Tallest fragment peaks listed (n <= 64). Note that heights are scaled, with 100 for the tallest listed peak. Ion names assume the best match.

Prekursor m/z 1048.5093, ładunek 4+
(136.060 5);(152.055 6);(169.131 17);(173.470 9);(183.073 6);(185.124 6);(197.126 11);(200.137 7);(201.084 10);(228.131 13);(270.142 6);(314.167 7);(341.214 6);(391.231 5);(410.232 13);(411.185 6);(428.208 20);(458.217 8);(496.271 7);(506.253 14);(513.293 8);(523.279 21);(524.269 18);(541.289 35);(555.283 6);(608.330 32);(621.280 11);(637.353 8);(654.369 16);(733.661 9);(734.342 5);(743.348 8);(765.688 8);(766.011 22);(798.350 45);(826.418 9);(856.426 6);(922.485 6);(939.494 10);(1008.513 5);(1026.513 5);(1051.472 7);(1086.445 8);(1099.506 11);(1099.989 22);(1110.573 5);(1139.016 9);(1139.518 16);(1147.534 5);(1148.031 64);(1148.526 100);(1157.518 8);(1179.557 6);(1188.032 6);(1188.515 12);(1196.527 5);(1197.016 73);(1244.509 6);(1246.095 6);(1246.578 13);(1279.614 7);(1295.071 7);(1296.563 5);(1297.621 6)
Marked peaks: y1 (185.124); y3 (410.232); y5 (608.330); y9 (1086.445); y10 (1157.518); y11 (1244.509); y13^2 (743.348); y18^2 (1051.472); y19^2 (1099.989); y19^3 (733.661); y20^2 (1148.526); y20^3 (766.011); y21^2 (1197.016); y21^3 (798.350); y22^2 (1246.578); y23^2 (1295.071); b2 (201.084); b3 (314.167); b4 (428.208); b5 (541.289); b6 (654.369); b8 (826.418); b9 (939.494); b10 (1026.513); y10-H2O (1139.518); y13-H2O^2 (734.342); y20-H3PO4^2 (1099.506); y21-H3PO4^2 (1148.031); y21-H2O^2 (1188.032); y21-NH3^2 (1188.515); y23-H3PO4^2 (1246.095); b2-H2O (183.073); b4-NH3 (411.185); b5-H2O (523.279); b5-NH3 (524.269); b6-NH3 (637.353); b9-NH3 (922.485); b10-H2O (1008.513); b11-NH3 (1110.573); b13-H2O (1297.621); a5 (513.293); int(PV-CO) (169.131); int(PV) (197.126); int(LN-CO) (200.137); int(LN) (228.131); int(LNI) (341.214); int(PVPP) (391.231); int(PPPVD) (506.253); int(PPPVDD) (621.280)
Match: EALNIIGDISTSTVSTPVPPPVDDTWLQSASSHS[Phospho]PTPQR[Label:13C(6)15N(4)] - toss-up, 55% or EALNIIGDISTSTVSTPVPPPVDDTWLQSAS[Phospho]SHSPTPQR[Label:13C(6)15N(4)] - long shot, 20% or EALNIIGDISTSTVSTPVPPPVDDTWLQSASS[Phospho]HSPTPQR[Label:13C(6)15N(4)] - long shot, 20%
Positional isomers that this scan does not fully resolve.
Protein match: Dynamin-2 (DNM2, P50570); Residues: 731-769; Species: Homo sapiens; Observed mass: 4190.008 Da

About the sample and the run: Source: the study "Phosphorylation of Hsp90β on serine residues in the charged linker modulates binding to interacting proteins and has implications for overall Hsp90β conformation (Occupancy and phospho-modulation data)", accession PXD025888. The sample was obtained from Homo sapiens. The instrument in this experiment was Orbitrap Fusion.